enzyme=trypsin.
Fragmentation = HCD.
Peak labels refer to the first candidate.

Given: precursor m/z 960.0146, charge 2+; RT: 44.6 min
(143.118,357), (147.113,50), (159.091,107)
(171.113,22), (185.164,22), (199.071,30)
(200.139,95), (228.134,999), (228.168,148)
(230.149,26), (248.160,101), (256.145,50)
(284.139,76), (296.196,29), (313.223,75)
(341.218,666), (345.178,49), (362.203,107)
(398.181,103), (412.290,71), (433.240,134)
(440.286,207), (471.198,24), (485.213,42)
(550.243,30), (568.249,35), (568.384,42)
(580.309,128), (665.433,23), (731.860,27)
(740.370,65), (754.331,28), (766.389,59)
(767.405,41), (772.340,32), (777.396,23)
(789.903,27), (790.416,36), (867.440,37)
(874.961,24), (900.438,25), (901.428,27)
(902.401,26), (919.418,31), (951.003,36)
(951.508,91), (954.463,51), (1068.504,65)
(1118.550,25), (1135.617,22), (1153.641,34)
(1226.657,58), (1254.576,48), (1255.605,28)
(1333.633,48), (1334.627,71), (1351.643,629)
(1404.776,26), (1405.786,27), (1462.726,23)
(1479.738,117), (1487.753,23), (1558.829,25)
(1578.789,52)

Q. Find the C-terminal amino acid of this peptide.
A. That is lysine (K).

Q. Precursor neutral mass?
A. 1918.015 Da, i.e. (m/z − 1.00728) × 2.

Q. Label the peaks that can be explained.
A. y1 147.11, y2 248.16, y3 362.20, y4 433.24, y5 580.31, y6 766.39, y7 867.44, y8 954.46, y9 1068.50, y10 1254.58, y11 1351.64, y12 1479.74, y12 2+ 740.37, y13 1578.79, y13 2+ 789.90, y15 2+ 874.96, b1 171.11, b2 228.13, b3 341.22, b4 440.29, b5 568.38, b6 665.43, b10 1153.64, y2-H2O 230.15, y3-NH3 345.18, y11-H2O 1333.63, y11-NH3 1334.63, y12-NH3 1462.73, y12-NH3 2+ 731.86, b10-H2O 1135.62, a1 143.12, a2 200.14, a3 313.22, a4 412.29, precursor-H2O 2+ 951.00, precursor-NH3 2+ 951.51, internal PW-CO 256.15, internal PW 284.14, internal PWN 398.18, internal PWNS 485.21, internal PWNSTW 772.34, immonium W 159.09

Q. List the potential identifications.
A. [Carbamidomethyl]-LGIVKPWNSTWFANTK
How sure: strong, 90%
Runners-up: none

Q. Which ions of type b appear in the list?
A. b1, b2, b3, b4, b5, b6 and b10.

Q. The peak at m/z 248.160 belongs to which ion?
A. m/z 248.160, ion y2, the last 2 residues (TK), charge 1+.

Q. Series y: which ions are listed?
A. y1, y2, y3, y4, y5, y6, y7, y8, y9, y10, y11, y12, y13 and y15.